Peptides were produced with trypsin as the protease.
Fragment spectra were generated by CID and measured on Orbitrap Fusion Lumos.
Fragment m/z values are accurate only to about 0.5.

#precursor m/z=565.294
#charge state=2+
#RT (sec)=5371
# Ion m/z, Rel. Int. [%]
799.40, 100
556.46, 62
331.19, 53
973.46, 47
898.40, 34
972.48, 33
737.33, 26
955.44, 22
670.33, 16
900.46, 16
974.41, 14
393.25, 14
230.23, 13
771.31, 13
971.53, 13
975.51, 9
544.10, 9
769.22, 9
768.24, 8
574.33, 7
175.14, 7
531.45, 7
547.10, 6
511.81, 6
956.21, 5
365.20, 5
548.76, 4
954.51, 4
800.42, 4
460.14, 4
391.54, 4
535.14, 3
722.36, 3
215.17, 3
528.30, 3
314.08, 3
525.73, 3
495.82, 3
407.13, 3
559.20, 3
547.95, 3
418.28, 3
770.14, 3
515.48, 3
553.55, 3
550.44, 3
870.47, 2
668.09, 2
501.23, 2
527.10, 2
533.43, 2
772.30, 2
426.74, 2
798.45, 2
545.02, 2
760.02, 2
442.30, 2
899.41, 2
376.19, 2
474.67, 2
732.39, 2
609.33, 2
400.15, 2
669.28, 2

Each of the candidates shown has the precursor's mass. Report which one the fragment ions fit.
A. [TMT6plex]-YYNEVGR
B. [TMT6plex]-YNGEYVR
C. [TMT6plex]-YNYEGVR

The answer is A. Match counts for b and y ions: 12 for A, 4 for B and 9 for C.

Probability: 99%
Marked peaks:
| m/z | ion |
|---|---|
| 175.14 | y1 |
| 215.17 | y2-NH3 |
| 331.19 | y3 |
| 365.20 | a1 |
| 393.25 | b1 |
| 528.30 | a2 |
| 556.46 | precursor-H2O²⁺ |
| 574.33 | y5 |
| 670.33 | b3 |
| 737.33 | y6 |
| 771.31 | a4 |
| 799.40 | b4 |
| 800.42 | b4 13C |
| 870.47 | a5 |
| 898.40 | b5 |
| 899.41 | b5 13C |
| 955.44 | b6 |